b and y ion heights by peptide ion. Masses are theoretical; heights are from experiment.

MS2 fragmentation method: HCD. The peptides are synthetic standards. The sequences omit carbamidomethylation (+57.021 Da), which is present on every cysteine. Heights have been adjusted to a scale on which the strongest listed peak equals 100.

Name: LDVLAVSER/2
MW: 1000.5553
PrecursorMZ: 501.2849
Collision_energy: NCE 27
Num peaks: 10
175.119 19 y1
229.118 40 b2
328.187 48 b3
391.194 23 y3
441.271 8 b4
490.262 50 y4
561.299 100 y5
674.383 69 y6
773.452 30 y7
888.479 23 y8

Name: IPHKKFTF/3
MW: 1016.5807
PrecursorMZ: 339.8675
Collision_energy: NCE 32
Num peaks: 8
166.086 100 y1
267.134 46 y2
404.229 89 y6++
414.202 6 y3
452.756 37 y7++
542.297 37 y4
670.392 59 y5
807.451 28 y6

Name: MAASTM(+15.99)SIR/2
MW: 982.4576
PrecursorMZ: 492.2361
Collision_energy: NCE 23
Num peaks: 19
175.119 5 y1
203.085 70 b2
274.122 28 b3
288.203 1 y2
312.163 2 y5++
355.679 3 y6++
361.154 6 b4
375.235 5 y3
391.197 19 y7++
426.716 10 y8++
462.202 1 b5
522.270 7 y4
609.237 1 b6
623.318 19 y5
696.269 1 b7
710.350 45 y6
781.387 100 y7
809.353 1 b8
852.424 39 y8

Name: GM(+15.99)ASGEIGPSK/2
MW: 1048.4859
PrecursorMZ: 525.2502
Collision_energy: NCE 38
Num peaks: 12
147.113 17 y1
205.064 63 b2
234.145 10 y2
276.101 10 b3
331.198 47 y3
363.133 1 b4
388.219 100 y4
501.303 41 y5
630.346 7 y6
687.367 33 y7
774.399 53 y8
845.436 77 y9

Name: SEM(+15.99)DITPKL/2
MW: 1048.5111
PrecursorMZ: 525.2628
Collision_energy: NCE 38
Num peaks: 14
132.102 5 y1
217.082 31 b2
260.197 37 y2
357.250 100 y3
364.117 6 b3
417.225 1 y7++
458.297 35 y4
479.144 17 b4
571.381 6 y5
592.228 2 b5
686.408 13 y6
693.276 1 b6
833.444 11 y7
962.486 1 y8

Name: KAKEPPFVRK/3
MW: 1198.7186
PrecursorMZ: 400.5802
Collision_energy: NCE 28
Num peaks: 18
147.113 7 y1
200.139 21 b2
277.668 25 b5++
303.214 6 y2
323.705 22 y5++
326.195 14 b6++
372.232 81 y6++
402.282 40 y3
436.753 6 y7++
457.277 11 b4
500.801 9 y8++
527.314 9 b9++
536.319 37 y9++
549.351 82 y4
554.330 5 b5
646.404 100 y5
743.456 54 y6
872.499 13 y7

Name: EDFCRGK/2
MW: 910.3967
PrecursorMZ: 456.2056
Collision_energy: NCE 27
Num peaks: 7
147.113 49 y1
245.077 25 b2
334.171 100 y5++
391.684 24 y6++
520.266 59 y4
667.334 44 y5
782.361 31 y6

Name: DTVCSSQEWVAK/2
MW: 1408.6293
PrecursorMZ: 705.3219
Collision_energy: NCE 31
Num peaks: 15
147.113 16 y1
217.082 45 b2
218.150 37 y2
316.150 12 b3
317.218 20 y3
476.181 3 b4
503.298 28 y4
547.750 16 y9++
597.285 4 y10++
632.340 13 y5
760.399 10 y6
847.431 36 y7
934.463 87 y8
1094.494 100 y9
1193.562 17 y10

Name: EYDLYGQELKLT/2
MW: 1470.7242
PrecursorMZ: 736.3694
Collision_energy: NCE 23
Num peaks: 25
120.066 13 y1
233.150 40 y2
293.113 18 b2
361.245 45 y3
408.140 51 b3
474.329 12 y4
476.261 3 y8++
521.224 32 b4
532.803 2 y9++
603.371 16 y5
620.298 4 b10++
676.840 9 b11++
684.288 17 b5
731.430 9 y6
741.309 4 b6
788.451 100 y7
869.368 8 b7
951.515 74 y8
998.410 19 b8
1064.599 21 y9
1111.494 30 b9
1179.626 39 y10
1239.589 15 b10
1342.689 1 y11
1352.673 6 b11